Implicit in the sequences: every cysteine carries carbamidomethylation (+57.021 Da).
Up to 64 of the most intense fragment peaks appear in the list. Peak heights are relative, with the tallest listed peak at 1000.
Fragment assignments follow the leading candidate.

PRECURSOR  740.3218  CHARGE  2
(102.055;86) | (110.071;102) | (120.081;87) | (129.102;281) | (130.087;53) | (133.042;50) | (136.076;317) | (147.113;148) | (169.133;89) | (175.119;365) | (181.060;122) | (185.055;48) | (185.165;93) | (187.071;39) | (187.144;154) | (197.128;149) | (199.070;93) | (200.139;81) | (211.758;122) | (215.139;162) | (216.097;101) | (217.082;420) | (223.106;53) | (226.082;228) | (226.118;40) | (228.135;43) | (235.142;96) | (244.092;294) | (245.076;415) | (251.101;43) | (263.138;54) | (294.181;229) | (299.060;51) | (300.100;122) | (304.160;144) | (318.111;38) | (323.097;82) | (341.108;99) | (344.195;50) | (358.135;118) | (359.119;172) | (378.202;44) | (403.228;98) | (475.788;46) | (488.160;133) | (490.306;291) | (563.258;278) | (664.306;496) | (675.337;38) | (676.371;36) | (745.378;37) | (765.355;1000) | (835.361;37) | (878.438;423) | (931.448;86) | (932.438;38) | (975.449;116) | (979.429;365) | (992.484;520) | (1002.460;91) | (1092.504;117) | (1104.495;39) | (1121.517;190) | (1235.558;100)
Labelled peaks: 102.055 Imm-E, 133.042 Imm-C(cam), 175.119 y(1), 187.144 int. LT-CO, 197.128 int. LT-H2O, 200.139 int. NL-CO, 215.139 int. LT, 216.097 int. EN-CO, 217.082 a(2), 226.082 int. EN-H2O, 228.135 int. NL, 244.092 int. EN, 245.076 b(2), 304.160 y(2), 341.108 b(3)-H2O, 358.135 int. NEN, 359.119 b(3), 403.228 y(3), 488.160 b(4), 563.258 y(4), 664.306 y(5), 765.355 y(6), 878.438 y(7), 975.449 y(8)-NH3, 992.484 y(8), 1104.495 y(9)-NH3, 1121.517 y(9), 1235.558 y(10)
Suggested sequence: DENENLTTCVER (confident)
Mods: only the fixed ones | Molecular formula: C57H94N18O26S | Precursor error: -1.1 ppm | Share of listed intensity explained: 64% | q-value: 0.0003 | Neutral mass: 1478.629 Da

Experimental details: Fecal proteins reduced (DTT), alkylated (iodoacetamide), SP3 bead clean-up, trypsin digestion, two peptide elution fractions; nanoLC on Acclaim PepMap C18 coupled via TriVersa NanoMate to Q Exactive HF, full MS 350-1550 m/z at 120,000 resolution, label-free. Sample details: organism: human gut metagenome; material: feces. Digestion protease: trypsin. The instrument in this experiment was Q Exactive HF.